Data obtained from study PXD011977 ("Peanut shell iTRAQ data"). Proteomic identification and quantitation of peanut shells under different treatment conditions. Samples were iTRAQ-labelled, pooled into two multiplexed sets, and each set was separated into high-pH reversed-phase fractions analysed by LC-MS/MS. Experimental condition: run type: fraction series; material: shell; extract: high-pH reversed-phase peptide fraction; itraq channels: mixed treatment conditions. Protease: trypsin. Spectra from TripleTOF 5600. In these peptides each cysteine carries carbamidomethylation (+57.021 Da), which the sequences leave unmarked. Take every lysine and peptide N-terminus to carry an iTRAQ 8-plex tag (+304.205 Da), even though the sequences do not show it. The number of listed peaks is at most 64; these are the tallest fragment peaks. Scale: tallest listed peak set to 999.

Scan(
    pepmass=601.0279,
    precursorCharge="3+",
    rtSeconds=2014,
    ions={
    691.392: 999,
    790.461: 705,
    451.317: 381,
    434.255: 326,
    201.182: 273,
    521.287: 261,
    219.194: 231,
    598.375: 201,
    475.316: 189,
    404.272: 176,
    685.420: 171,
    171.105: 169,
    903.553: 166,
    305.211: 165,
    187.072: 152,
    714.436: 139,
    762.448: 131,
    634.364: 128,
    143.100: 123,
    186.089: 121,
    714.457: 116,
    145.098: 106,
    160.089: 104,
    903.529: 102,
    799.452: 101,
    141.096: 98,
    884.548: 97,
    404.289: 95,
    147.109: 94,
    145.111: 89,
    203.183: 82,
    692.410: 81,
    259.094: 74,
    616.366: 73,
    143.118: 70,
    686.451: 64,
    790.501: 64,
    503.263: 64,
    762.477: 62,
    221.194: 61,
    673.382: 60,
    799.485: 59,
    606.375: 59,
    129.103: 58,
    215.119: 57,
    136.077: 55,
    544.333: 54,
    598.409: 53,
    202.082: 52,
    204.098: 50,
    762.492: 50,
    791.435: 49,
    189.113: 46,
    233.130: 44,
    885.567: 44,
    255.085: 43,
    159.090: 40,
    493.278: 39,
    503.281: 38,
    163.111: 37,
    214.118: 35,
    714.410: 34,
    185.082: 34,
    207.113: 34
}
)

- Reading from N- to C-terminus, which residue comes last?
  K, that is, lysine.

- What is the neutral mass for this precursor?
  Applying (m/z − 1.00728) × 3 yields 1800.062 Da.

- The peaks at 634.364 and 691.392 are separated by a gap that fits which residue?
  The step is 57.028; glycine (G) has residue mass 57.021 and matches it.

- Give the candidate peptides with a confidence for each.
  ESLGVIVNSFK (very strong, 99%)

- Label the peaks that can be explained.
  451.317 [y1], 685.420 [y3], 799.452 [y4], 434.255 [b1], 521.287 [b2], 634.364 [b3], 691.392 [b4], 790.461 [b5], 903.553 [b6], 503.281 [b2-H2O], 616.366 [b3-H2O], 673.382 [b4-H2O], 606.375 [a3], 202.082 [NS internal], 214.118 [VN internal], 305.211 [intact tag]

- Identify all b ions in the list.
  b1, b2, b3, b4, b5 and b6.